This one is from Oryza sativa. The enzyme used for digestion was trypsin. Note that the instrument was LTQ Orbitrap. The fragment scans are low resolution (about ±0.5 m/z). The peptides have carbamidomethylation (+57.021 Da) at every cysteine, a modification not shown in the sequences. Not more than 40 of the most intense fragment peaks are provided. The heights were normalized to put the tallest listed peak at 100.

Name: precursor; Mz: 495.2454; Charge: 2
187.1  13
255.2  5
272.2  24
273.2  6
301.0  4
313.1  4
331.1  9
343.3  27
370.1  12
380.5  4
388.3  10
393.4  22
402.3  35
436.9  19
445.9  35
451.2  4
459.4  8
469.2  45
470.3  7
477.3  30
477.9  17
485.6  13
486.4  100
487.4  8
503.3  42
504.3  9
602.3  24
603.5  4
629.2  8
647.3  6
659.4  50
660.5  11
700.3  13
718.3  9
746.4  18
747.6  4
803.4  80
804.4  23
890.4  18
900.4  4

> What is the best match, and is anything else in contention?
VSGSGVCAPR
Reliability: almost certain

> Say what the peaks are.
ion	m/z
b2	187.1
y2-NH3	255.2
y2	272.2
b4-H2O	313.1
b4	331.1
y3	343.3
b5-H2O	370.1
b5	388.3
y8-H2O^2+	393.4
y8^2+	402.3
y9-H2O^2+	436.9
y9^2+	445.9
b6-H2O	469.2
parent-H2O^2+	486.4
y4	503.3
y4 isotope	504.3
y5	602.3
y5 isotope	603.5
b7-H2O	629.2
b7	647.3
y6	659.4
y6 isotope	660.5
b8-H2O	700.3
b8	718.3
y7	746.4
y7 isotope	747.6
y8	803.4
y8 isotope	804.4
y9	890.4

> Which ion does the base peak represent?
m/z 486.4 is assigned as parent-H2O^2+, that is, the whole peptide after loss of water.

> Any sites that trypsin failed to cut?
Missed sites: 0.

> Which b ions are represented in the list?
b2, b4, b5, b7 and b8.

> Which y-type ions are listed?
y2, y3, y4, y5, y6, y7, y8 and y9.